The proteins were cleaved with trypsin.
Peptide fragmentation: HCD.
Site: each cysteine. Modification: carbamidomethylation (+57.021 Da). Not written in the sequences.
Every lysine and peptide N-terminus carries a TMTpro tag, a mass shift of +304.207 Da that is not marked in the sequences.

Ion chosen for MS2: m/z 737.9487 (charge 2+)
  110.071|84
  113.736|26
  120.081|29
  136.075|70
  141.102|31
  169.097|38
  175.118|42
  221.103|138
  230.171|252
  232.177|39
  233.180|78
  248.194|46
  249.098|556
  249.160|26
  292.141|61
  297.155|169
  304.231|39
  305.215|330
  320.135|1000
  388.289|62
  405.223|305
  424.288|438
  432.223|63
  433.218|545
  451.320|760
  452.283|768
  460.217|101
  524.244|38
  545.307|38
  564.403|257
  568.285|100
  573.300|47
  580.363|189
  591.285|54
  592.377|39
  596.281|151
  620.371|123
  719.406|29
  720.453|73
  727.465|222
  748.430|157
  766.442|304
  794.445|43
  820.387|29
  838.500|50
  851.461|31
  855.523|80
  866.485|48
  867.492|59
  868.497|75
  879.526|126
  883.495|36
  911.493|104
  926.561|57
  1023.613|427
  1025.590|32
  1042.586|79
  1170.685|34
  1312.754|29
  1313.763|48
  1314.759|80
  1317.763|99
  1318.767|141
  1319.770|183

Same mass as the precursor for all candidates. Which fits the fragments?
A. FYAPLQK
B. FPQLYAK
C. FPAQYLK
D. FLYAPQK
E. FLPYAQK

Chosen: C (FPAQYLK).

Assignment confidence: firm, 99%
Fragment ions:
Imm-F: 120.081
Imm-Y: 136.075
int(PAQ): 297.155
intact tag: 305.215
a1: 424.288
y1: 451.320
b1: 452.283
int(PAQY): 460.217
y2: 564.403
int(PAQYL): 573.300
a3: 592.377
b3: 620.371
y3: 727.465
b4: 748.430
y4-NH3: 838.500
y4: 855.523
a5: 883.495
b5: 911.493
y5: 926.561
y6: 1023.613